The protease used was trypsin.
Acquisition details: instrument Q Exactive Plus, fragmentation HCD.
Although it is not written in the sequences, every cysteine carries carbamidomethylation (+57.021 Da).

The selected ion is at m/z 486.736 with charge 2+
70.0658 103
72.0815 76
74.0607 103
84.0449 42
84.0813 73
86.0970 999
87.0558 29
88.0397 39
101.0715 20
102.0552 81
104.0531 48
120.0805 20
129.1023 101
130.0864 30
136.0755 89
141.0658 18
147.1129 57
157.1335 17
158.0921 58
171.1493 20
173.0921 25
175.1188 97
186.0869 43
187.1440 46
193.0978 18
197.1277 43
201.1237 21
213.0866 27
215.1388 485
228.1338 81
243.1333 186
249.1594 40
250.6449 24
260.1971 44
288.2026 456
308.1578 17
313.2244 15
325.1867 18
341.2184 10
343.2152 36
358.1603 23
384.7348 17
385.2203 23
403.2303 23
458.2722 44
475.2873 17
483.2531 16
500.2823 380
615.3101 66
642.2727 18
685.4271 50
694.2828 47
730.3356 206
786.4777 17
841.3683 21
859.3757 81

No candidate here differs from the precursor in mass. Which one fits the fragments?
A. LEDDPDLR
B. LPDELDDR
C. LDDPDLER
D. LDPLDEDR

The peptide is LEDDPDLR (A).

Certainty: near certain, 99%
Assignments: L/I immonium 86.0970, a2 215.1388, y2 288.2026, y4 500.2823, y6 730.3356, b2 243.1333, P immonium 70.0658, y1 175.1188, y7 859.3757, E immonium 102.0552, y5 615.3101, y1-NH3 158.0921, E-H2O immonium 84.0449, D immonium 88.0397, DP internal 213.0866, y4++ 250.6449, y3 403.2303, b3 358.1603, y3-H2O 385.2203, y7-H2O 841.3683, y5++ 308.1578, y4-NH3 483.2531